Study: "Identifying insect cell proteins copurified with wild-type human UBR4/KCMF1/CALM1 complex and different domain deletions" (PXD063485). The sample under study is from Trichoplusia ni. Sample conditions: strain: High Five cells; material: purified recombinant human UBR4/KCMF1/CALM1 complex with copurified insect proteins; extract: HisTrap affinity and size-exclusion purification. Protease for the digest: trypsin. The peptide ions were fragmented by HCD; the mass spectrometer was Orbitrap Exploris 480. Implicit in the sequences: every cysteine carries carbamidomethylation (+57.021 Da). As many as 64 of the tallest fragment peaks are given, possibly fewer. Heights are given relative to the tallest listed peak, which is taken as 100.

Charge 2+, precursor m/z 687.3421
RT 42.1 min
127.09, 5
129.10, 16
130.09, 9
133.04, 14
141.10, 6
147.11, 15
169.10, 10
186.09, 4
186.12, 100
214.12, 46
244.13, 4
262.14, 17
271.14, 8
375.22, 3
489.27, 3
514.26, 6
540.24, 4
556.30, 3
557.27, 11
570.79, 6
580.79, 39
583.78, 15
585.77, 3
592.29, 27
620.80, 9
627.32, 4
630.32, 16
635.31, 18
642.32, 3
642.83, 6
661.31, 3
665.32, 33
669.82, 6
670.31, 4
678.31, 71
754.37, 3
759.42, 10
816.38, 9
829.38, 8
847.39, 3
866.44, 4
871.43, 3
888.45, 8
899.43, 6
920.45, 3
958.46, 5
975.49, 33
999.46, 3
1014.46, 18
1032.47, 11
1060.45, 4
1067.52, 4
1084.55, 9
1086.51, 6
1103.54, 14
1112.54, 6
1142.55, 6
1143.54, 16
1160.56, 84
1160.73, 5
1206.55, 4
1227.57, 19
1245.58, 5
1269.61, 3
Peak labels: 147.11 = y1+ +K; 262.14 = y2+ +D; 375.22 = y3+ +I; 489.27 = y4+ +N; 759.42 = y6+ +NR; 888.45 = y7+ +E; 975.49 = y8+ +S; 1103.54 = y9+ +Q; 1160.56 = y10+ +G; 580.79 = y10++; 630.32 = y11++ +V; 214.12 = b2+ +NV; 271.14 = b3+ +G; 999.46 = b9+; 1112.54 = b10+ +I; 1227.57 = b11+ +D; 129.10 = y1-H2O+; 130.09 = y1-NH3+; 244.13 = y2-H2O+; 871.43 = y7-NH3+; 958.46 = y8-NH3+; 1086.51 = y9-NH3+; 1142.55 = y10-H2O+; 1143.54 = y10-NH3+; 186.12 = a2+; 1084.55 = a10+; 186.09 = GQ internal
Putative IDs:
1. NVGQSENRNIDK	0.99
PTMs: none; Molecular formula: C54H92N20O22; Calculated monoisotopic mass: 1372.6695 Da; Mass error: +0.1 ppm; Protein's organism: Trichoplusia ni